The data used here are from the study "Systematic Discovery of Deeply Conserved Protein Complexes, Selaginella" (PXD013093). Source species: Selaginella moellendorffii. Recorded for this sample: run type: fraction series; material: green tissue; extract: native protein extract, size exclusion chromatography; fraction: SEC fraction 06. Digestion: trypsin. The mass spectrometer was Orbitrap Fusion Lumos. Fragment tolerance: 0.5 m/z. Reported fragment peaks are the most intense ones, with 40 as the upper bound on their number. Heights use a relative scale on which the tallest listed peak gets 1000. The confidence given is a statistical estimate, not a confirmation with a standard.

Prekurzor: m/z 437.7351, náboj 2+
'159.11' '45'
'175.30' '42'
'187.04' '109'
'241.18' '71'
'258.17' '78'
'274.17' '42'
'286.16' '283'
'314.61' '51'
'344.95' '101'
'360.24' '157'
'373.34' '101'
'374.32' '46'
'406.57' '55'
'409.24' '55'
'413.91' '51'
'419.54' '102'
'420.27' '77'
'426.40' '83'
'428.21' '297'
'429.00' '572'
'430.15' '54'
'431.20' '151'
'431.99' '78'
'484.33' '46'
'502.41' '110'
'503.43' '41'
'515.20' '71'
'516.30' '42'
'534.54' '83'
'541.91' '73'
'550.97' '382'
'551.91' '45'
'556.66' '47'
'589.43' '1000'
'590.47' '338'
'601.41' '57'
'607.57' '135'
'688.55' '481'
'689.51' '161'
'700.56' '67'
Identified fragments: 159.11 a2 | 175.30 y1 | 187.04 b2 | 258.17 a3 | 274.17 y2 | 286.16 b3 | 344.95 y6^2 | 373.34 y3 or b4 | 429.00 p-H2O^2 | 502.41 y4 or b5 | 589.43 y5 | 590.47 y5 13C | 601.41 b6 | 688.55 y6 | 689.51 y6 13C | 700.56 b7
Likeliest peptide: DAVSEVVR
Conf.: 99%
Also possible: nothing close
Mods: none | Precursor mass error: +0.1 ppm | Share of listed intensity explained: 61% | Cleavages seen: 4 of 7 | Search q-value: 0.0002 | Taxon: Selaginella moellendorffii | Measured neutral mass: 873.456 Da | Order not shown by the fragments: D1-A2, S4-V6